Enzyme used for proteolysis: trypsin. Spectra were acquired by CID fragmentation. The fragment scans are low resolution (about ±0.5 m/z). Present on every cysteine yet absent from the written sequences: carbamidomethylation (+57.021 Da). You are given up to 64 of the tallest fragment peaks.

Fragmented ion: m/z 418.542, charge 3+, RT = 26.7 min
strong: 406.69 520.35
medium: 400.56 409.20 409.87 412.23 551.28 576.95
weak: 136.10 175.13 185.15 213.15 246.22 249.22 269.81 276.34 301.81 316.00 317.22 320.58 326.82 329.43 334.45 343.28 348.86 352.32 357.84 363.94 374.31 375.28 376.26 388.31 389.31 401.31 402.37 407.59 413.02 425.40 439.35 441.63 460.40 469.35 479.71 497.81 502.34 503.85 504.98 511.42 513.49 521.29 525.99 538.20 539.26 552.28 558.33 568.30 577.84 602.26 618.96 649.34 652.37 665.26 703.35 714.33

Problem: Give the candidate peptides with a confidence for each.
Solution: QRDDSTYALGK (99%)

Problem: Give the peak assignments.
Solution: [(136.10, "imm. Y"), (317.22, "y3"), (343.28, "b6-H2O 2+"), (388.31, "y4"), (389.31, "y4 isotope"), (551.28, "y5"), (552.28, "y5 isotope"), (602.26, "b5"), (652.37, "y6"), (703.35, "b6")]

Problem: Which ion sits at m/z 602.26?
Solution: The ion b5 gives the peak at m/z 602.26; it corresponds to the first 5 residues (QRDDS), charge 1+.

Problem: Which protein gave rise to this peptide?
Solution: Lymphocyte cytosolic protein 2 (CGI_10020698, K1RKB8), residues 644 to 654; number of other genes with the same peptide: 6.